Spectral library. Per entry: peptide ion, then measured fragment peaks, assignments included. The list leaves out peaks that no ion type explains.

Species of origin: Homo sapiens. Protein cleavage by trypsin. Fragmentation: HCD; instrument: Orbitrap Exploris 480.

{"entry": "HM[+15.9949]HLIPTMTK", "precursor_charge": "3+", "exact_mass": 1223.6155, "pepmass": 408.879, "peaks": {"129.103": [29, "y1-18"], "130.087": [12, "y1-17"], "147.113": [22, "y1"], "171.114": [11, "int. PT-28"], "181.098": [19, "y3-18^2"], "199.109": [25, "int. PT"], "211.584": [12, "b3^2"], "248.161": [40, "y2"], "268.127": [41, "b4^2"], "285.103": [22, "b2"], "289.155": [37, "y5^2"], "312.137": [15, "int. PTM-18"], "330.150": [16, "int. PTM"], "358.164": [17, "b3-64"], "379.201": [26, "y3"], "398.186": [11, "int. M[+15.9949]HL"], "404.149": [52, "b3-18"], "422.161": [73, "b3"], "431.196": [10, "int. PTMT"], "471.247": [19, "b4-64"], "480.253": [32, "y4"], "507.254": [11, "a4"], "535.245": [65, "b4"], "577.301": [100, "y5"], "648.328": [15, "b5"]}}
Conf.: almost certain

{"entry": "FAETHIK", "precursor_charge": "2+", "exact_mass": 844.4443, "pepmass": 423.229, "peaks": {"102.056": [3, "immonium E"], "110.072": [6, "immonium H"], "120.081": [100, "immonium F"], "129.102": [11, "y1-18"], "130.087": [9, "y1-17"], "147.113": [10, "y1"], "191.118": [25, "a2"], "219.114": [7, "b2"], "239.115": [3, "int. TH"], "260.199": [6, "y2"], "350.148": [4, "int. ETH-18"], "368.157": [9, "int. ETH"], "397.259": [5, "y3"], "439.194": [6, "int. AETH"], "481.242": [4, "int. ETHI"], "498.305": [7, "y4"], "609.335": [5, "y5-18"], "627.347": [21, "y5"], "698.383": [32, "y6"]}}
Conf.: almost certain

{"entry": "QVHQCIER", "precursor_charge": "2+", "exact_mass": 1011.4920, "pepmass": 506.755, "peaks": {"110.071": [88, "immonium H"], "175.119": [38, "y1"], "200.140": [35, "a2"], "210.124": [30, "b2-18"], "266.125": [11, "int. HQ"], "304.162": [5, "y2"], "347.182": [9, "b3-18"], "348.167": [24, "b3-17"], "365.193": [14, "b3"], "393.190": [76, "y6^2"], "417.246": [7, "y3"], "442.724": [6, "y7^2"], "476.227": [9, "b4-17"], "497.748": [58, "p-18^2"], "498.244": [75, "p-17^2"], "520.255": [45, "y4"], "579.232": [7, "b5-17"], "630.301": [9, "y5-18"], "631.289": [13, "y5-17"], "648.314": [81, "y5"], "768.352": [5, "y6-17"], "785.372": [100, "y6"]}}
Conf.: almost certain